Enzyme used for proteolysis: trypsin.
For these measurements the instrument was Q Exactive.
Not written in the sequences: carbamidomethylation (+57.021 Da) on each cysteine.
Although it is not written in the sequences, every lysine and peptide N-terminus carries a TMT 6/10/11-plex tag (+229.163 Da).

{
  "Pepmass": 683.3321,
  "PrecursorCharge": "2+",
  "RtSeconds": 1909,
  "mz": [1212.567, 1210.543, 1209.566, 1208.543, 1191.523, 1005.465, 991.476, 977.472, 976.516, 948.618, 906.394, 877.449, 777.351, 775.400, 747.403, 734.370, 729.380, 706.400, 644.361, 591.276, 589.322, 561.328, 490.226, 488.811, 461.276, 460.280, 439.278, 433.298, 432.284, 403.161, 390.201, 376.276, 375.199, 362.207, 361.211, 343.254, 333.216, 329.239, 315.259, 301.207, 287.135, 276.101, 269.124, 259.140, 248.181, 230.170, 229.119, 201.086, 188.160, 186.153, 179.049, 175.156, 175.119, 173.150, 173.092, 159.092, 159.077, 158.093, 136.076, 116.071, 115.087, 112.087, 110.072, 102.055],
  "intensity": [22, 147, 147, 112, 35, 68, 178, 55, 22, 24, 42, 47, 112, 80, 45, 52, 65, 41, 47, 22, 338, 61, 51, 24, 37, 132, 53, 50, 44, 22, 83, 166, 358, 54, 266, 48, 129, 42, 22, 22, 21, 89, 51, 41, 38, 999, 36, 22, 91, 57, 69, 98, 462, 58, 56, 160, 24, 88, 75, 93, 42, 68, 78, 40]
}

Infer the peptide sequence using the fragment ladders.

Precursor record: m/z 683.3321 | charge 2+ | neutral mass 1364.650 Da.

y ions read from the C-terminal end; the starting point is water plus a proton (19.018):
y1 175.119: +156.101 = R
y3 375.199: +200.080 = a gap (could be A + E, in either order)
y4 490.226: +115.027 = D
y5 591.276: +101.050 = T
y6 777.351: +186.075 = W
y7 906.394: +129.043 = E
y8 1005.465: +99.071 = V
Delta (MH+ - last y): 360.19 = M with the terminal +229.16

b series (read from the N-terminus; start 1.007, a proton):
b1 361.211: +360.204 = M with the terminal +229.16
b2 460.280: +99.069 = V
b3 589.322: +129.042 = E
b4 775.400: +186.078 = W
b6 991.476: +216.076 = a gap (could be D + T, or E + S, in either order)
Gap from the last b ion to MH+ - H2O: 356.17 = an unresolved gap

What the steps support is MVEWTD{200.080}R; they leave the rest open.

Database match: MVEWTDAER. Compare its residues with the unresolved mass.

- AE: calculated 200.080, observed 200.080
Calculated mass 1364.660 Da; observed 1364.650 Da.

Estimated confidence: almost certain
Ions assigned:
- imm. E, 102.055
- imm. R-NH3, 112.087
- y1-NH3+, 158.093
- imm. W, 159.092
- int AE-CO, 173.092
- y1+, 175.119
- int AE, 201.086
- int VE, 229.119
- cleaved tag, 230.170
- y2-NH3+, 287.135
- a1+, 333.216
- b1+, 361.211
- y3+, 375.199
- int WTD, 403.161
- a2+, 432.284
- b2+, 460.280
- y4+, 490.226
- a3+, 561.328
- b3+, 589.322
- y5+, 591.276
- a4+, 747.403
- b4+, 775.400
- y6+, 777.351
- y7+, 906.394
- b6+, 991.476
- y8+, 1005.465
Probably mixed in: CVTSGWGLTR/2 at m/z 683.36, with b5+ 734.370, y8+ 877.449, y9+ 976.516, b7+ 977.472